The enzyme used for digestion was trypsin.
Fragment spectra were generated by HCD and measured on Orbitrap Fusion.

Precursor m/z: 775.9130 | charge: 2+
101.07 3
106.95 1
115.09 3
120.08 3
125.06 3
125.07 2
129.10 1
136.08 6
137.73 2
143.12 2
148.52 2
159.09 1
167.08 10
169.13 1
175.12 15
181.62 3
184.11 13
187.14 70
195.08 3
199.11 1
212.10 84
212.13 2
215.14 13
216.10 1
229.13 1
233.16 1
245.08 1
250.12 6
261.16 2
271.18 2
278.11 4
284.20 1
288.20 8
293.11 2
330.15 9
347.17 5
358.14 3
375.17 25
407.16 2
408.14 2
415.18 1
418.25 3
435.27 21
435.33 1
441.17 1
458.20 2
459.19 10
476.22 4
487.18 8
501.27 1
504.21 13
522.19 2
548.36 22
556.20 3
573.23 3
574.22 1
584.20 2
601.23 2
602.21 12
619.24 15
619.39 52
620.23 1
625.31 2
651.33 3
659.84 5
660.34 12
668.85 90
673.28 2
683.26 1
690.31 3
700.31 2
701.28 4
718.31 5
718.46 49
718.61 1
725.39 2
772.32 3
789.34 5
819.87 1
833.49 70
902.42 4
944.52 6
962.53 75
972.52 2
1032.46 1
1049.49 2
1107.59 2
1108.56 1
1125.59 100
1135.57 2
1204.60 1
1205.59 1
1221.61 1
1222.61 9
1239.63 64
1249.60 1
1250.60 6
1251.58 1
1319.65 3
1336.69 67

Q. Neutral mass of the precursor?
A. Applying (m/z − 1.00728) × 2 yields 1549.811 Da.

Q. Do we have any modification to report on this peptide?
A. No, there is none to report.

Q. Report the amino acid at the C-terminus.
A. Arginine [R].

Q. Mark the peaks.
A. y1 = 175.12 | y2 = 288.20 | y3 = 435.27 | y4 = 548.36 | y5 = 619.39 | y6 = 718.46 | y7 = 833.49 | y8 = 962.53 | y9 = 1125.59 | y10 = 1239.63 | y11 = 1336.69 | y11^2 = 668.85 | y12^2 = 725.39 | b2 = 215.14 | y2-NH3 = 271.18 | y3-NH3 = 418.25 | y8-H2O = 944.52 | y9-H2O = 1107.59 | y9-NH3 = 1108.56 | y10-NH3 = 1222.61 | y11-H2O^2 = 659.84 | y11-NH3^2 = 660.34 | a2 = 187.14 | a3 = 284.20 | internal-PN-CO = 184.11 | internal-PN = 212.10 | internal-LF-CO = 233.16 | internal-ED = 245.08 | internal-NY-CO = 250.12 | internal-LF = 261.16 | internal-NY = 278.11 | internal-YE = 293.11 | internal-PNY = 375.17 | internal-NYE = 407.16 | internal-YED = 408.14 | internal-EDVA = 415.18 | internal-PNYE = 504.21 | internal-NYED = 522.19 | internal-PNYED = 619.24 | imm F = 120.08 | imm Y = 136.08

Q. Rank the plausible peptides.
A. TLPNYEDVALFLR
Posterior probability: 99%